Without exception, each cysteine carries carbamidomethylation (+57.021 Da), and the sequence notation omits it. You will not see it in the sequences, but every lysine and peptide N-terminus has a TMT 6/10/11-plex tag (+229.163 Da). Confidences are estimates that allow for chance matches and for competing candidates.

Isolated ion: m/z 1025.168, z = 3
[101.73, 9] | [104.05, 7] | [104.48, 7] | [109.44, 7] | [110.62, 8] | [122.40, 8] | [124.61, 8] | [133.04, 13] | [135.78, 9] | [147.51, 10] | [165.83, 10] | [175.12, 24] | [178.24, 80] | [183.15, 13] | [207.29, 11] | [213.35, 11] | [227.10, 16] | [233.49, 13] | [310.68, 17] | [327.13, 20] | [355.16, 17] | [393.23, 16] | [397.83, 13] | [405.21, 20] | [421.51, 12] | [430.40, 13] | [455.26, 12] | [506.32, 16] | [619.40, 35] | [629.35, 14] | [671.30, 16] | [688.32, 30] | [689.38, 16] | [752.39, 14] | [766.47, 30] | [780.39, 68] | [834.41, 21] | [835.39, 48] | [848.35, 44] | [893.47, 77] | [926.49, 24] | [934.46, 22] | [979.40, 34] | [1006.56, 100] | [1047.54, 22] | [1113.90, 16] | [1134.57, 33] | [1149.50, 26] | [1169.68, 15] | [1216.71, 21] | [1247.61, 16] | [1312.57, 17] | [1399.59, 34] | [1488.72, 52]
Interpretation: YNLCIIPIGGGTSVSYGLMCPADETR
Est. probability: 98%
Close rivals: none
Mods: only the fixed ones
Formula: C130[13C]4H214N33[15N]O42S3
Theoretical neutral mass: 3072.4922 Da
Intensity explained: 43%
Backbone bonds with an ion: 12 of 25
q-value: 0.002
Source protein: Alkylglycerone-phosphate synthase (AGPS, A0ABI7ZJ06)
Stretches of unproven order: N2-C4, P7-V14, G17-L18, P21-D23, E24-T25
Fragment ions:
104.05	imm(M)
133.04	imm(C(cam))
175.12	y1
393.23	b1
405.21	y3
671.30	y6-NH3
688.32	y6
752.39	a4
780.39	b4
848.35	y7
893.47	b5
979.40	y8
1006.56	b6
1149.50	y10
1312.57	y11
1399.59	y12

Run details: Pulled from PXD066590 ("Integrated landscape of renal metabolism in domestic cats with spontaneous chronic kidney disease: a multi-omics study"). The sample was taken from Felis catus. The sample: material: kidney cortex. Protease used: trypsin. Acquisition was done on Orbitrap Fusion Lumos.